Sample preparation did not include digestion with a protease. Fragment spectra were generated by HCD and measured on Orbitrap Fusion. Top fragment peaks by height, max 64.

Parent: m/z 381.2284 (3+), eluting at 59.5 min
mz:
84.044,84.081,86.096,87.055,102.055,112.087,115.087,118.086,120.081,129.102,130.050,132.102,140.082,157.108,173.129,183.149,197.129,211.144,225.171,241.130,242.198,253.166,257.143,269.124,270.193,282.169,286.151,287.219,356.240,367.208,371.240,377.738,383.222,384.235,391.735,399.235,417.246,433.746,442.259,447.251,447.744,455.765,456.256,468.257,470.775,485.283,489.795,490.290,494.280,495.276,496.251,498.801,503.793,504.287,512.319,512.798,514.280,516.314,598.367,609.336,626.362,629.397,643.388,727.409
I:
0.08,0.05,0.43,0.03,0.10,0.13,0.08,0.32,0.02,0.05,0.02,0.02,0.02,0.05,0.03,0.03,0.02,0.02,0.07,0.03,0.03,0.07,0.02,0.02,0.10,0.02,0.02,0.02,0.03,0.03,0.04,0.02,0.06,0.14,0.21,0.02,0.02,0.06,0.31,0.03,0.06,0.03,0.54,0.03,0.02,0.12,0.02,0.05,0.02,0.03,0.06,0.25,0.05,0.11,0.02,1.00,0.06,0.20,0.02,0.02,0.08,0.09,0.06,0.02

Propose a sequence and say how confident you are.
RLNELRELV [99%]

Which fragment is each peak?
84.044: imm(E-H2O) | 86.096: imm(L/I) | 87.055: imm(N) | 102.055: imm(E) | 112.087: imm(R-NH3) | 118.086: y1 | 242.198: a2 | 253.166: b2-NH3 | 257.143: b4^2+ | 270.193: b2 | 286.151: internal RE | 356.240: a3 | 367.208: b3-NH3 | 383.222: b6-NH3^2+ | 384.235: b3 | 391.735: b6^2+ | 399.235: internal ELR | 447.251: b7-H2O^2+ | 447.744: b7-NH3^2+ | 456.256: b7^2+ | 496.251: b4-NH3 | 503.793: b8-H2O^2+ | 504.287: b8-NH3^2+ | 512.319: internal LREL | 512.798: b8^2+ | 516.314: y4 | 598.367: a5 | 609.336: b5-NH3 | 626.362: b5 | 629.397: y5

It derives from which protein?
Pericentriolar material 1 protein (PCM1, Q15154), residues 499 to 507.